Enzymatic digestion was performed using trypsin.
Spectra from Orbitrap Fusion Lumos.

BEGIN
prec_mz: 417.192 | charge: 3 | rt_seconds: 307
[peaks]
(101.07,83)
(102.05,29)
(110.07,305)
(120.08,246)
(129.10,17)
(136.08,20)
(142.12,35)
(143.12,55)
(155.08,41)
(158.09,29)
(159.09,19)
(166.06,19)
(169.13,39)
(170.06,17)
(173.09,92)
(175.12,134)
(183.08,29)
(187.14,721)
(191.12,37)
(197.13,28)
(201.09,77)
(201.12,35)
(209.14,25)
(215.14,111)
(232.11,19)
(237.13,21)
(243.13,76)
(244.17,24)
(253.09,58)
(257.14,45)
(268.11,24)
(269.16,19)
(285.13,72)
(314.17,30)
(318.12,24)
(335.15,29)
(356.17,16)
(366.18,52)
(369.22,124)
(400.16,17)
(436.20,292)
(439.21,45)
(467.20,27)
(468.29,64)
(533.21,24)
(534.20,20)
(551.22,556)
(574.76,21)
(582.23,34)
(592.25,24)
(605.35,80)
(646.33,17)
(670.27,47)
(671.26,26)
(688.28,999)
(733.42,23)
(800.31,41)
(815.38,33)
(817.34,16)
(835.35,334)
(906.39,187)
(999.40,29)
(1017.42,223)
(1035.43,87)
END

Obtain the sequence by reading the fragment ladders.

In neutral form, the 3+ precursor at m/z 417.192 has a mass of 1248.554 Da.

Reading from the C-terminal end, the y series starts at water plus a proton (19.018):
y1 175.12: +156.10 = R
y2 335.15: +160.03 = C(+57.02)
y3 436.20: +101.05 = T
y4 551.22: +115.02 = D
y5 688.28: +137.06 = H
y6 835.35: +147.07 = F
y7 906.39: +71.04 = A
y8 1035.43: +129.04 = E
Delta (MH+ - last y): 214.13 = possibly L/I + T

Result: <gap 214.13>EAFHDTC[Carbamidomethyl]R, incomplete where a mass is shown.

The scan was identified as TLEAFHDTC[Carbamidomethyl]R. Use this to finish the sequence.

- TL: calculated 214.132, observed 214.13
Whole peptide: calculated 1248.556 Da, measured 1248.554.

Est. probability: 99%
Annotation:
688.28	y5
187.14	a2
551.22	y4
835.35	y6
110.07	Imm-H
436.20	y3
120.08	Imm-F
1017.42	y8-H2O
906.39	y7
175.12	y1
215.14	b2
173.09	EA-CO internal
1035.43	y8
201.09	EA internal
243.13	LE internal
285.13	FH internal
253.09	HD internal
670.27	y5-H2O
257.14	FH-CO internal
314.17	LEA internal
335.15	y2
102.05	Imm-E
183.08	EA-H2O internal
158.09	y1-NH3
197.13	b2-H2O
671.26	y5-NH3
318.12	y2-NH3
533.21	y4-H2O
574.76	y9 2+
534.20	y4-NH3
400.16	FHD internal
817.34	y6-H2O
356.17	AFH internal